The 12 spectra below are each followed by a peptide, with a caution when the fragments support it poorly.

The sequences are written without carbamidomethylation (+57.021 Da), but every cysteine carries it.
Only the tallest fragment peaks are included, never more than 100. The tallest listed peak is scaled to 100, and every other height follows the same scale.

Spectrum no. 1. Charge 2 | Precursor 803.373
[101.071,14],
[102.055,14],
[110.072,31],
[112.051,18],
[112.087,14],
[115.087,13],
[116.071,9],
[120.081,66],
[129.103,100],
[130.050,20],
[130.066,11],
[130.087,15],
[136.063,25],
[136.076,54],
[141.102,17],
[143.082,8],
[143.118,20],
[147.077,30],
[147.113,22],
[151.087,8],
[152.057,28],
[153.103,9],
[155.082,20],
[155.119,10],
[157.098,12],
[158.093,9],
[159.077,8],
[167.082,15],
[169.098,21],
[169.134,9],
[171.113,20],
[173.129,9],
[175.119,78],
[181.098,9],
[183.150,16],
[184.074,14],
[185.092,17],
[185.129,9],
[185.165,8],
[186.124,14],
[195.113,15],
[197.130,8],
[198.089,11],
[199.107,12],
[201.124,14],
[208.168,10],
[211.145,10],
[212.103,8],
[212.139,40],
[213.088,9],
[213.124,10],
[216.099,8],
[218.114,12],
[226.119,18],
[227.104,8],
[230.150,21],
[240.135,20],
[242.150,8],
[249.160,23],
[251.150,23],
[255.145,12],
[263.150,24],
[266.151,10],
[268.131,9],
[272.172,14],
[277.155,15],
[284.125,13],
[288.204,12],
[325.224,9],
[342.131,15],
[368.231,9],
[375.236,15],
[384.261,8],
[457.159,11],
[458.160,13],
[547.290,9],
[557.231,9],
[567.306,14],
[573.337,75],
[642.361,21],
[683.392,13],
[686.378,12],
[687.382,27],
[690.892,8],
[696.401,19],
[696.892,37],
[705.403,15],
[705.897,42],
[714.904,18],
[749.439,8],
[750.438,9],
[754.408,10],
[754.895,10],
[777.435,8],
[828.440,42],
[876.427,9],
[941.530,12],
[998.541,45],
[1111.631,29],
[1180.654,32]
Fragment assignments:
y1 +R: 175.119
y2 +L: 288.204
y3 +S: 375.236
y5 +PT: 573.337
b2 +KT: 230.150
y1-NH3: 158.093
y6-H3PO4: 642.361
y7-H3PO4: 828.440
y8-H3PO4: 941.530
y9-H3PO4: 998.541
y10-H3PO4: 1111.631
b2-H2O: 212.139
b2-NH3: 213.124
b9-NH3(2+): 557.231
R-NH3 immonium: 112.087
Proposed peptides: {"KTS[Phospho]IGLWS[Phospho]PTSLR": "98%"}
Bond coverage: 5 of 12
Order not shown by the fragments: K1-T2, S3-S8, P9-T10

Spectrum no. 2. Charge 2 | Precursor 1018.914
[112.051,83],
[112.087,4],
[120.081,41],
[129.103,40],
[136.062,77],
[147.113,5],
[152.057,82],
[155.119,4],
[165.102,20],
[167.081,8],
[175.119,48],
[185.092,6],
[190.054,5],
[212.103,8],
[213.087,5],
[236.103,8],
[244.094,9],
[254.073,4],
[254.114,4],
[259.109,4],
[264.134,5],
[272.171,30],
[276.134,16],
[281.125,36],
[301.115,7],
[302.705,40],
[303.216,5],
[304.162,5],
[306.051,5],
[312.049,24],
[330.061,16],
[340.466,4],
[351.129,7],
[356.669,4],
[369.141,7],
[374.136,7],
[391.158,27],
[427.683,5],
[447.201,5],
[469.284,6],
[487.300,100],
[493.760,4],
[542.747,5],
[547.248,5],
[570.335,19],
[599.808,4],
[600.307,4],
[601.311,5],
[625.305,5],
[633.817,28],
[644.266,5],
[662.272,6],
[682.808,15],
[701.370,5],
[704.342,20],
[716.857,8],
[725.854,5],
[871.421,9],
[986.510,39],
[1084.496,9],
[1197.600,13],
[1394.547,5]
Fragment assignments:
y1 +R: 175.119
y2 +K: 303.216
y4 +PS: 487.300
y9: 1084.496
y9(2+): 542.747
b2 +FQ: 276.134
b3 +D: 391.158
y4-H2O: 469.284
y5-H3PO4: 570.335
y6-H3PO4: 701.370
y9-H3PO4: 986.510
y9-H3PO4(2+): 493.760
y11-H3PO4: 1197.600
y12-H3PO4(2+): 682.808
b2-NH3: 259.109
b3-NH3: 374.136
b6-H3PO4: 644.266
R-NH3 immonium: 112.087
F immonium: 120.081
Proposed peptides: {"FQDPSS[Phospho]PNPSTMT[Phospho]PSKR": "90%"}
Bond coverage: 6 of 16
Order not shown by the fragments: F1-Q2, P4-N8, P9-T13, P14-S15

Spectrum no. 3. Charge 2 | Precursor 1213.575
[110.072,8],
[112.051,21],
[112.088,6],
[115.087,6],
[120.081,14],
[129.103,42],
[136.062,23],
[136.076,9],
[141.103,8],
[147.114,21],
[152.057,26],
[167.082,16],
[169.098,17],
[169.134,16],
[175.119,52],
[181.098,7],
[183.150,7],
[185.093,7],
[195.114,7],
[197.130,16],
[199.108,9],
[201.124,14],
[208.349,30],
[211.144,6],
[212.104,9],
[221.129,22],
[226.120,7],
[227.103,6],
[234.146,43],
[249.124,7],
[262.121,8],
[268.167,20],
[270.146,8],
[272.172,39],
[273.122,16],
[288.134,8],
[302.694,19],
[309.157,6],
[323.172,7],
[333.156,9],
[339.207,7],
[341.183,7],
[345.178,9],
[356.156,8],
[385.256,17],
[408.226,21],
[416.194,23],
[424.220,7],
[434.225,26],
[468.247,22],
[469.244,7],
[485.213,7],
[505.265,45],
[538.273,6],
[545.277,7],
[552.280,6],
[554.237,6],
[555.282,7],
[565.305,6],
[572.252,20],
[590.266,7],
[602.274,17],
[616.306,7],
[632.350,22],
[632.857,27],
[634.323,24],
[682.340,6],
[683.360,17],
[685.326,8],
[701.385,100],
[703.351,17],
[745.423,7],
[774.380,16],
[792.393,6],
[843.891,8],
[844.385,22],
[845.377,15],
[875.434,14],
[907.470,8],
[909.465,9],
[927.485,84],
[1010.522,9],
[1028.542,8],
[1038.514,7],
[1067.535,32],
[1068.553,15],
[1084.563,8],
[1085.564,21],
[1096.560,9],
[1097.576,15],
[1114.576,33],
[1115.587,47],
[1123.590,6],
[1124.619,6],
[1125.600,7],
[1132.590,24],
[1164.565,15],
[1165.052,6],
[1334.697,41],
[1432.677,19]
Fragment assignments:
y1 +K: 147.114
y2 +S: 234.146
y4 +AE: 434.225
y5 +A: 505.265
y7 +PV: 701.385
y9 +PE: 927.485
y14: 1432.677
b2 +TF: 249.124
b9: 792.393
y1-H2O: 129.103
y3-H2O: 345.178
y9-H2O: 909.465
y10-H3PO4: 1010.522
y11-H3PO4: 1067.535
y14-H3PO4: 1334.697
b3-H2O: 288.134
b5-H2O: 416.194
b7-H2O: 590.266
b8-H2O: 703.351
b9-H2O: 774.380
b10-H2O: 875.434
a2: 221.129
int. FGG: 262.121
int. PAV: 268.167
int. TPA: 270.146
int. GGAS: 273.122
int. FGGA: 333.156
int. PVAA: 339.207
int. PVAAE: 468.247
int. PVAAES: 555.282
int. PEPVAA: 565.305
F immonium: 120.081
int. PVAAE isotope: 469.244
y11-H3PO4 isotope: 1068.553
Proposed peptides: {"TFGGASSLATTPAVGT[Phospho]PEPVAAESK": "75%", "TFGGASSLATT[Phospho]PAVGTPEPVAAESK": "10%", "anything else": "15%"}
Same sequence; the site is what is uncertain.

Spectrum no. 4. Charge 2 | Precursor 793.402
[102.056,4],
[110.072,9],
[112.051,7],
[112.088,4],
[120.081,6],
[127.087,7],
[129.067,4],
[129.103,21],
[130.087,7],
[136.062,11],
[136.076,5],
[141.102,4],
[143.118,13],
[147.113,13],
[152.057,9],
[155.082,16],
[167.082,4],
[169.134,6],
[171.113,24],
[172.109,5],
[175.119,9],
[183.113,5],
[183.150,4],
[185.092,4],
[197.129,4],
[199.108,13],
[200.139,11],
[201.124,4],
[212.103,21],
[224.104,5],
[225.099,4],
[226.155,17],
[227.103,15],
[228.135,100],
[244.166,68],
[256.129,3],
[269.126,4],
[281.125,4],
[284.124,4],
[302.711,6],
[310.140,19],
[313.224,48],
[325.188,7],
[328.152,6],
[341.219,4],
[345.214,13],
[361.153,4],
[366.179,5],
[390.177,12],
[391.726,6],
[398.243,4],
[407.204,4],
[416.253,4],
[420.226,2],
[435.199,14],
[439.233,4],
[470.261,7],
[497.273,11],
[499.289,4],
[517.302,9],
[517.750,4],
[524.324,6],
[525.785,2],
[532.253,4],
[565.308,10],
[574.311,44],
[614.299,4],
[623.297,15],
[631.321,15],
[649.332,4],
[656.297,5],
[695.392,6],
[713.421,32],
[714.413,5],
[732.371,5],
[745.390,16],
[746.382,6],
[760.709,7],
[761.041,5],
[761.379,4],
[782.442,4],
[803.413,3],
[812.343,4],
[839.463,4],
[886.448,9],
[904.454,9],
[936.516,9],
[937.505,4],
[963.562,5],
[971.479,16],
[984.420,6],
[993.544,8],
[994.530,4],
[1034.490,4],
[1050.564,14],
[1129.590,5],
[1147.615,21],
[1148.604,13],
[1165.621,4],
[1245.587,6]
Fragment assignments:
y1 +K: 147.113
y2 +P: 244.166
y3 +T: 345.214
y4 +A: 416.253
y5 +T: 517.302
y7 +PV: 713.421
y10 +PGS[Phospho]: 1034.490
y10(2+): 517.750
y13 +PGG: 1245.587
y13(2+): 623.297
b2 +LG: 171.113
b3 +G: 228.135
b4 +L: 341.219
y1-H2O: 129.103
y1-NH3: 130.087
y2-H2O: 226.155
y4-H2O: 398.243
y5-H2O: 499.289
y8-H3PO4: 782.442
y8-H3PO4(2+): 391.726
y9-H3PO4: 839.463
y10-H3PO4: 936.516
y11-H3PO4: 993.544
y11-H3PO4(2+): 497.273
y12-H3PO4: 1050.564
y12-H3PO4(2+): 525.785
y13-H3PO4: 1147.615
y13-H3PO4(2+): 574.311
y13-H2O(2+): 614.299
a2: 143.118
a3: 200.139
a4: 313.224
int. PG-CO: 127.087
int. PG: 155.082
int. PV-CO: 169.134
int. VT-H2O: 183.113
int. PV: 197.129
int. TP: 199.108
int. VT: 201.124
int. PGG: 212.103
int. GGPG: 269.126
int. GGLP: 325.188
int. PGGPG: 366.179
int. PVTAT: 470.261
y7 isotope: 714.413
y10-H3PO4 isotope: 937.505
y11-H3PO4 isotope: 994.530
y13-H3PO4 isotope: 1148.604
Proposed peptides: {"LGGLPGGPGS[Phospho]PVTATPK": "99%"}
Bond coverage: 10 of 16
Order not shown by the fragments: L1-G2, P5-G7, P8-S10, P11-V12

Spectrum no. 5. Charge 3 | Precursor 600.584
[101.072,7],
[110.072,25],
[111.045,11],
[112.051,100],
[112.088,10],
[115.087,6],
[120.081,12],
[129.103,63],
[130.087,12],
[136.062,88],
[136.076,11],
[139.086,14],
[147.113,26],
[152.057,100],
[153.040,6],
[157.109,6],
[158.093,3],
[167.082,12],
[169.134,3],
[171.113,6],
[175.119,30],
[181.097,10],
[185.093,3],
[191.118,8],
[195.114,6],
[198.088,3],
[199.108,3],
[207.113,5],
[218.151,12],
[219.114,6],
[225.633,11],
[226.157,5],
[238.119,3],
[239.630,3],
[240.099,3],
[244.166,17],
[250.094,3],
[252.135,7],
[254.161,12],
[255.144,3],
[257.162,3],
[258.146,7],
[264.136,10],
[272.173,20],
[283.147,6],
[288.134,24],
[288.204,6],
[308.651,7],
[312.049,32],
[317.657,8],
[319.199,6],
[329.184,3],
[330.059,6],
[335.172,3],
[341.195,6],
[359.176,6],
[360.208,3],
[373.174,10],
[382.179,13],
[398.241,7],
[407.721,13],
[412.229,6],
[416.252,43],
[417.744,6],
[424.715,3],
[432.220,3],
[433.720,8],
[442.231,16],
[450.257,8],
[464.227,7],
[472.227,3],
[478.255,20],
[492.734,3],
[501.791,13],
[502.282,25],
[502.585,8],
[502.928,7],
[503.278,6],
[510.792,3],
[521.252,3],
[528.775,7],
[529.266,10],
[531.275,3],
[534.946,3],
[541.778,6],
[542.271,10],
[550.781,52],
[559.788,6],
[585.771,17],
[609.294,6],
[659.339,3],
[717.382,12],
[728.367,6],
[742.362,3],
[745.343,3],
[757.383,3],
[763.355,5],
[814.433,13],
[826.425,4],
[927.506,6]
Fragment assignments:
y1 +K: 147.113
y2 +A: 218.151
y3 +T: 319.199
y4 +P: 416.252
y5 +D: 531.275
y7 +GA: 659.339
b2 +RP: 254.161
b3 +S: 341.195
b4 +H: 478.255
b4(2+): 239.630
b5(2+) +S: 283.147
y1-H2O: 129.103
y1-NH3: 130.087
y4-H2O: 398.241
y8-H3PO4: 728.367
b6-H3PO4(2+): 317.657
b7-H3PO4: 763.355
b7-H3PO4(2+): 382.179
a4: 450.257
H immonium: 110.072
R-NH3 immonium: 112.088
Proposed peptides: {"RPSHSS[Phospho]ELS[Phospho]GADPTAK": "80%", "RPSHS[Phospho]SELS[Phospho]GADPTAK": "20%"}
Same sequence; the site is what is uncertain.

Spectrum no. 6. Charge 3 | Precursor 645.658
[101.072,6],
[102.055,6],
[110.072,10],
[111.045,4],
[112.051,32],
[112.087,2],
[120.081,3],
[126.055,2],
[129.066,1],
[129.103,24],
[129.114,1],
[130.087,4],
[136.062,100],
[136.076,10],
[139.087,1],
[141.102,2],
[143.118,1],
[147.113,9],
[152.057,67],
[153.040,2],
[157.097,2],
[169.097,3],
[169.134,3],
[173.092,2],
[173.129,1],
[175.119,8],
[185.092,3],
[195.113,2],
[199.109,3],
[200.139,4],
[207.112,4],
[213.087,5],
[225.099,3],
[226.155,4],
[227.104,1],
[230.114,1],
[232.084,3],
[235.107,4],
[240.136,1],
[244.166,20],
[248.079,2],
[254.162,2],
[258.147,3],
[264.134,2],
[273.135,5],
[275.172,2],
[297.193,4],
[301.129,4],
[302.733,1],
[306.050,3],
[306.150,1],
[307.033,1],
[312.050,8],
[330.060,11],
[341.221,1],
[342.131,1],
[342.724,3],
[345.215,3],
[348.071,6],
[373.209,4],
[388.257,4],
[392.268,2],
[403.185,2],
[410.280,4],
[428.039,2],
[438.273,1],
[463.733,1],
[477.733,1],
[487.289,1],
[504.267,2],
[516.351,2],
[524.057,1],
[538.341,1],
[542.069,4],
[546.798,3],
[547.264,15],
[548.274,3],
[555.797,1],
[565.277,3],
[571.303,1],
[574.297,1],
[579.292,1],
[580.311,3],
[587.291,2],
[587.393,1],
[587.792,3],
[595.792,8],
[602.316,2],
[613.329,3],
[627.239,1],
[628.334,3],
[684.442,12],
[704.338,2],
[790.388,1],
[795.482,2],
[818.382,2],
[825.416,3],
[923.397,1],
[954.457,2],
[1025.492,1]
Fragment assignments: none
Proposed peptides: unidentified

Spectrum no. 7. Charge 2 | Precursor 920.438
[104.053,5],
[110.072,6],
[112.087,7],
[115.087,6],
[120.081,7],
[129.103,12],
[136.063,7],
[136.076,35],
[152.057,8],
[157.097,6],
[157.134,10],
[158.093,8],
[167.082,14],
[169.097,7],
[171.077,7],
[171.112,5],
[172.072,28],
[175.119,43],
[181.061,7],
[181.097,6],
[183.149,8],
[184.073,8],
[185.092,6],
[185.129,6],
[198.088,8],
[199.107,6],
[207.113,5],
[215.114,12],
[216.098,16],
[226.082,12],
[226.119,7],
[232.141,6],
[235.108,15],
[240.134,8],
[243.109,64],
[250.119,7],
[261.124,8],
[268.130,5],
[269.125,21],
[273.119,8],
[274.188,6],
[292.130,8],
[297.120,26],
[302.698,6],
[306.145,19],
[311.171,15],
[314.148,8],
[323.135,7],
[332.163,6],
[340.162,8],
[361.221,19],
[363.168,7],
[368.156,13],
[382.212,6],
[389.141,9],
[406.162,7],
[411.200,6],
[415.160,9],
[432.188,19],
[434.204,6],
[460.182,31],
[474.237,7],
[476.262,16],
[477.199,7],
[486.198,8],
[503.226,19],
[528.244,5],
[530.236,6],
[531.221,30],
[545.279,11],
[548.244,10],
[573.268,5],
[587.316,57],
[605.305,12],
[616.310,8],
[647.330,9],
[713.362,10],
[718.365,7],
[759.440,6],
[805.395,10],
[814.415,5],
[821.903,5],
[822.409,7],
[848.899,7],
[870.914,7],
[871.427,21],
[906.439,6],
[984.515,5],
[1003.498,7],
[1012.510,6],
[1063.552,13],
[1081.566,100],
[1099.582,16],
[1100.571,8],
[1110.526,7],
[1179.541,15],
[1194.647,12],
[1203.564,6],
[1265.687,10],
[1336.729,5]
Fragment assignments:
y1 +R: 175.119
y2 +V: 274.188
y3 +S: 361.221
y5 +PE: 587.316
y11: 1179.541
b2 +NG: 172.072
b3 +A: 243.109
b6 +YAA: 548.244
y1-NH3: 158.093
y7-H3PO4: 713.362
y8-H3PO4: 814.415
y10-H3PO4: 984.515
y11-H3PO4: 1081.566
y12-H3PO4: 1194.647
y13-H3PO4: 1265.687
y14-H3PO4: 1336.729
b3-NH3: 226.082
b4-NH3: 389.141
b5-NH3: 460.182
b6-H2O: 530.236
b6-NH3: 531.221
b11-NH3: 1012.510
a3: 215.114
int. AL-CO: 157.134
int. LG: 171.112
int. AL: 185.129
int. GTG-H2O: 198.088
int. AY-CO: 207.113
int. GTG: 216.098
int. AY: 235.108
int. GAY: 292.130
int. AYA: 306.145
int. GAYA: 363.168
R-NH3 immonium: 112.087
Y immonium: 136.076
Proposed peptides: {"NGAYAALPLGTGS[Phospho]PESVR": "95%"}
Bond coverage: 8 of 17
Order not shown by the fragments: N1-G2, Y4-A6, P8-S13, P14-E15

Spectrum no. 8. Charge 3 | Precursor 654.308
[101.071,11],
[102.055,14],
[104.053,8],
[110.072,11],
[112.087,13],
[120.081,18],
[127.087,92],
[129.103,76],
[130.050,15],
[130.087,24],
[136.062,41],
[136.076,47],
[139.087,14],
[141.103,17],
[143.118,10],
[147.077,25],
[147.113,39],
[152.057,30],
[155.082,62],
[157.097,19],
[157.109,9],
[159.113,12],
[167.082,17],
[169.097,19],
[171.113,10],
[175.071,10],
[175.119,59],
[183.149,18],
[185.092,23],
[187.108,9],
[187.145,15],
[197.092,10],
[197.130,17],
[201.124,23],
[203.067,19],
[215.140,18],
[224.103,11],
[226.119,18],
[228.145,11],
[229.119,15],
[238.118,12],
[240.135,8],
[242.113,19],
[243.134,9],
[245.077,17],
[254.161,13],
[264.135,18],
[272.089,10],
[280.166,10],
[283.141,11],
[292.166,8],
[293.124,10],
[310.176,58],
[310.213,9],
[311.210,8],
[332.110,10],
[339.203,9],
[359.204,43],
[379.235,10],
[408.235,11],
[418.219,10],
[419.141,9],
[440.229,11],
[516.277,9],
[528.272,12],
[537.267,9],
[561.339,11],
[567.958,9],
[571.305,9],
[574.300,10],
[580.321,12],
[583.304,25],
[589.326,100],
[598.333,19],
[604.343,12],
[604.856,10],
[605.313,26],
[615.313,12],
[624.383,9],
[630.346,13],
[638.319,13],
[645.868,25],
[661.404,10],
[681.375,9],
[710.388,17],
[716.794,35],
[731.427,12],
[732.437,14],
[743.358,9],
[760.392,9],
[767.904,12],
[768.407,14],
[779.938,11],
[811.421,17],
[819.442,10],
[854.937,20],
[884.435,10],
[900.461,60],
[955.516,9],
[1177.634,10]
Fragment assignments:
y1 +R: 175.119
y3 +PS: 359.204
y12(2+): 638.319
b2 +GP: 155.082
b3 +S: 242.113
y1-H2O: 157.109
y6-H3PO4: 681.375
y7-H3PO4: 768.407
y12-H3PO4(2+): 589.326
y13-H3PO4(2+): 645.868
y14-H3PO4(2+): 710.388
y15-H3PO4(2+): 767.904
y16-H3PO4(2+): 811.421
y17-H3PO4(2+): 854.937
b3-H2O: 224.103
a2: 127.087
int. PAG: 226.119
int. SDE: 332.110
int. LPAG: 339.203
int. SSDE: 419.141
E immonium: 102.055
R-NH3 immonium: 112.087
Proposed peptides: {"GPSSDELPAGLASPRS[Phospho]PSR": "90%", "GPSSDELPAGLAS[Phospho]PRSPSR": "10%"}
Same sequence; the site is what is uncertain.
Bond coverage: 5 of 18
Order not shown by the fragments: G1-P2, S4-L7, P8-S16, P17-S18

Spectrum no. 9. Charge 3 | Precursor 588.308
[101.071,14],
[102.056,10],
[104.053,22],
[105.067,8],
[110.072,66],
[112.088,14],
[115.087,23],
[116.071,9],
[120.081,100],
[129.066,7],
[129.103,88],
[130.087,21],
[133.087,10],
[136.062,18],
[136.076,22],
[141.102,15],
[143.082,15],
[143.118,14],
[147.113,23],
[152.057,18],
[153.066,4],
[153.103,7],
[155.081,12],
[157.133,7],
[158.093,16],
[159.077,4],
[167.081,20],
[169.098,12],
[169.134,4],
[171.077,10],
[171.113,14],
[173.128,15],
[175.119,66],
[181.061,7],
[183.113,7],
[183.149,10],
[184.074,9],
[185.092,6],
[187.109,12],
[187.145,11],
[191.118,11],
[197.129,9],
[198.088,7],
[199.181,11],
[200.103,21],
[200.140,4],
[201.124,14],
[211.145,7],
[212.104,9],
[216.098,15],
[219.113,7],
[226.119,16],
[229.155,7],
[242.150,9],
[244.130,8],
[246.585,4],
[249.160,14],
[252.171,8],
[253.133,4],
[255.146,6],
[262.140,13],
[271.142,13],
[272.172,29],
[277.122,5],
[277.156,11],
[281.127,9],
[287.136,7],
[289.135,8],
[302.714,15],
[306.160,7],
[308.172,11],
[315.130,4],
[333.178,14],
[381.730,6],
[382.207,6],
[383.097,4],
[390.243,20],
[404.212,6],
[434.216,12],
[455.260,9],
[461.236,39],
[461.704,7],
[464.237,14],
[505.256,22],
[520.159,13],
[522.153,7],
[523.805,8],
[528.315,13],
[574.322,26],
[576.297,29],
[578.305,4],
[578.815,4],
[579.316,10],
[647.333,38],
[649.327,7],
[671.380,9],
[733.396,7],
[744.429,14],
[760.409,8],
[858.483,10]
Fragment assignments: none
Proposed peptides: unidentified

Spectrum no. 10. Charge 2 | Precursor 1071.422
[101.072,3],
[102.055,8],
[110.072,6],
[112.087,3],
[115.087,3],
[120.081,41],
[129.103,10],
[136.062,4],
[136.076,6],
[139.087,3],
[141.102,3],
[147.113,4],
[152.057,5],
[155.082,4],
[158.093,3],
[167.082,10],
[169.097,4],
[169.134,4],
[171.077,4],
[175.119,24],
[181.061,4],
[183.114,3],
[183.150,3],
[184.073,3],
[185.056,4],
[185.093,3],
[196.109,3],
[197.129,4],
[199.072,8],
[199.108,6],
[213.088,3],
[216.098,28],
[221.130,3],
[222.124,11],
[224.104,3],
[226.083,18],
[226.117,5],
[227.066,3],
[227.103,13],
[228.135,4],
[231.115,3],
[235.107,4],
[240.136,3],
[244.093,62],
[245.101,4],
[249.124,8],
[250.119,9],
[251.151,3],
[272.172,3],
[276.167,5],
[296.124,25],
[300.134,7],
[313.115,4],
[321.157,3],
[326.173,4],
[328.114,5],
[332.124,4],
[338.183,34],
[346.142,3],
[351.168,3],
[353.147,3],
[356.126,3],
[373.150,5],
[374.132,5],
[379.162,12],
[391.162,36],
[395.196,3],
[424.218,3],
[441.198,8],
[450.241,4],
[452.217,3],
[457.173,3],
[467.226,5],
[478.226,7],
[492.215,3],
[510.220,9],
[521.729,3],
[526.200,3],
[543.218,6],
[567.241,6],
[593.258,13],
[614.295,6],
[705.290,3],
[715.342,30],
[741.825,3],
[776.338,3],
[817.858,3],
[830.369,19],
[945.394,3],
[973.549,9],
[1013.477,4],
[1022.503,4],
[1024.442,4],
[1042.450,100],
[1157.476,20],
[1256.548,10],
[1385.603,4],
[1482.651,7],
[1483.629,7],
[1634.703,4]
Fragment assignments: none
Proposed peptides: no peptide assigned

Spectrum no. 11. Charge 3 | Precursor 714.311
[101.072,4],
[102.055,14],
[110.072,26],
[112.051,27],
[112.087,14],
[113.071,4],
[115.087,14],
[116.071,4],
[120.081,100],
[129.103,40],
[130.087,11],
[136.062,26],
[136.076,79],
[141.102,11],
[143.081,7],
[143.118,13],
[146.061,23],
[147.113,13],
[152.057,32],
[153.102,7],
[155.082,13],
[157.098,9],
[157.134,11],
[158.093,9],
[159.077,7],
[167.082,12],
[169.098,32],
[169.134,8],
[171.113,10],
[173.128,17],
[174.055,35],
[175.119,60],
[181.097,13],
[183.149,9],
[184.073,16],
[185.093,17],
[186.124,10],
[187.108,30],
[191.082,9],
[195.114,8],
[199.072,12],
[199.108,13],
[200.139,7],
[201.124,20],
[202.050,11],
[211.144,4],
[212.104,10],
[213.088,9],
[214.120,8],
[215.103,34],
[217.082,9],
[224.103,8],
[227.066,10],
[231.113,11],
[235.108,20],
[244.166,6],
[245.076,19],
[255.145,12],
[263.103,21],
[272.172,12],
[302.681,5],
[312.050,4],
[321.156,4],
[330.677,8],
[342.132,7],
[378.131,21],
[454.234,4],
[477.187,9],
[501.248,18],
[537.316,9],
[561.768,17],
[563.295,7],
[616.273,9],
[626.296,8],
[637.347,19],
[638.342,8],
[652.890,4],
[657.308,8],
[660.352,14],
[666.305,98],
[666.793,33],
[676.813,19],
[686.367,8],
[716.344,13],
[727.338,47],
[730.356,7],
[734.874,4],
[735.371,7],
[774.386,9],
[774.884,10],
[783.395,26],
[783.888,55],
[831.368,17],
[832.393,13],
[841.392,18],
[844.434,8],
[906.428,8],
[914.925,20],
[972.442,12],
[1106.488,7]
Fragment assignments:
y1 +R: 175.119
b2 +VD: 215.103
b4 +FD: 477.187
y1-NH3: 158.093
y7-H2O: 906.428
y7-NH3(2+): 454.234
y9-H3PO4(2+): 561.768
y10-H3PO4(2+): 626.296
y11-H3PO4(2+): 676.813
y12-H3PO4(2+): 727.338
y13-H3PO4(2+): 783.888
y14-H3PO4(2+): 841.392
y15-H3PO4(2+): 914.925
y16-H3PO4(2+): 972.442
b7-H2O: 774.386
a2: 187.108
int. DFD: 378.131
Q immonium: 101.072
E immonium: 102.055
R-NH3 immonium: 112.087
F immonium: 120.081
Y immonium: 136.076
Proposed peptides: {"VDFDLTTES[Phospho]ETNSQYRR": "50%", "VDFDLTTESET[Phospho]NSQYRR": "40%", "VDFDLTTESETNS[Phospho]QYRR": "10%"}
Same sequence; the site is what is uncertain.

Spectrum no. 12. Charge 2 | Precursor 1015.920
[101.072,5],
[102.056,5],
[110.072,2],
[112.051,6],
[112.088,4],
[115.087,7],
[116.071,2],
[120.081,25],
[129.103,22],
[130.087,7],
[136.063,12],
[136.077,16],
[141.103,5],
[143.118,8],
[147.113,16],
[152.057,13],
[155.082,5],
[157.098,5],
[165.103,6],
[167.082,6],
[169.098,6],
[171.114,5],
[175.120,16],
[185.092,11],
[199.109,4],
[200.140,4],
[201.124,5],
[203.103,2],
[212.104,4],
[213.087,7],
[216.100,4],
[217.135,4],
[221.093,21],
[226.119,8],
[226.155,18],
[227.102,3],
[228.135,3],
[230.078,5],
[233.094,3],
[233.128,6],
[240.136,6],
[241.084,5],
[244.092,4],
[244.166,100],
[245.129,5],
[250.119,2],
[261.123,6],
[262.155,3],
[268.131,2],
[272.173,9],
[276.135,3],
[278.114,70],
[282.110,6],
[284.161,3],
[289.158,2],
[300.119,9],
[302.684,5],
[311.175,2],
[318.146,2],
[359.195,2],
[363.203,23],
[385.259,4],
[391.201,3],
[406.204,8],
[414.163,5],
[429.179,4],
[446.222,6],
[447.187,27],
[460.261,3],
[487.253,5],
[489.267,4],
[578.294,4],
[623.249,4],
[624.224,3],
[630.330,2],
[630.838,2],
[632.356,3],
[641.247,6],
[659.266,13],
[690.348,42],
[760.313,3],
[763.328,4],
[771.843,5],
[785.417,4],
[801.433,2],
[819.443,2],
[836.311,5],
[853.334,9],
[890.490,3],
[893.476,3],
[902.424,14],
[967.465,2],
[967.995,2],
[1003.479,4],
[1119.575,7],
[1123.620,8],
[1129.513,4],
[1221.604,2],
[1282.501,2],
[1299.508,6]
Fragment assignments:
y1 +K: 147.113
y2 +P: 244.166
y3 +D: 359.195
y4 +S: 446.222
y6 +PF: 690.348
y8 +PD: 902.424
y9 +T: 1003.479
b2 +YG: 221.093
b3 +G: 278.114
b4 +L: 391.201
y1-H2O: 129.103
y1-NH3: 130.087
y2-H2O: 226.155
y11-H3PO4: 1129.513
y15-H3PO4(2+): 771.843
a3: 250.119
a4: 363.203
int. GL-CO: 143.118
int. PS-CO: 157.098
int. PS-H2O: 167.082
int. GL: 171.114
int. PS: 185.092
int. TP: 199.109
int. PD: 213.087
int. PF-CO: 217.135
int. GGL: 228.135
int. DN: 230.078
int. PF: 245.129
int. PSD-H2O: 282.110
int. PSD: 300.119
int. PSDN: 414.163
int. DPFS: 447.187
int. PDPFSD: 659.266
F immonium: 120.081
Y immonium: 136.077
Proposed peptides: {"YGGLPSDNGS[Phospho]TPDPFSDPK": "65%", "YGGLPSDNGST[Phospho]PDPFSDPK": "20%", "YGGLPS[Phospho]DNGSTPDPFSDPK": "15%"}
Same sequence; the site is what is uncertain.

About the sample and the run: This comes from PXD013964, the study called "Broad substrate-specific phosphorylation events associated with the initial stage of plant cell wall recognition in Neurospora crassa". The material is from Neurospora crassa. Data were collected on Q Exactive.